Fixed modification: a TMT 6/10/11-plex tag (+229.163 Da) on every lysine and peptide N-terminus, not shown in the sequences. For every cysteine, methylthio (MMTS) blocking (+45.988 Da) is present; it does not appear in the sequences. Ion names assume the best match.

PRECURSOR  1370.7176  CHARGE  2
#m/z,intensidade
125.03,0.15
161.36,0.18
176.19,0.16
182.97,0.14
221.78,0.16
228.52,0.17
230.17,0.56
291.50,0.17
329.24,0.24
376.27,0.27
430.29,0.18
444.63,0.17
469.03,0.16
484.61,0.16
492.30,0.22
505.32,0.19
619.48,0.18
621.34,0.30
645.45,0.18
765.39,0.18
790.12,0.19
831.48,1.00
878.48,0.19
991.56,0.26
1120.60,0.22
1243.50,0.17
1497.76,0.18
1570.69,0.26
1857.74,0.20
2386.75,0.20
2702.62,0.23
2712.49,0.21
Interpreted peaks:
376.27,y1
505.32,y2
831.48,y6
329.24,b1
492.30,b2
621.34,b3
765.39,b5
878.48,b6
991.56,b7
1120.60,b8
1570.69,b12
230.17,tag ion
Best candidate: VYEGSILEADCDILIPAASEK
Estimated confidence: very strong
Mods: only the fixed ones; Chemical formula: C115[13C]8H200N24[15N]2O39S2; Theoretical neutral mass: 2739.4117 Da; Explained intensity: 52%; Taxon: Oryctolagus cuniculus; Neutral mass: 2739.421 Da

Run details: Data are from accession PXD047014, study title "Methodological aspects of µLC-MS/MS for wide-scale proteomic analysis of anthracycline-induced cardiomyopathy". Taxon: Oryctolagus cuniculus. Sample details: strain: New Zealand White; material: left ventricular myocardium; tmt channels: daunorubicin-treated and saline control, 3 animals each. Peptides were generated by digestion with trypsin. Precursors were fragmented using HCD; instrument: Q Exactive.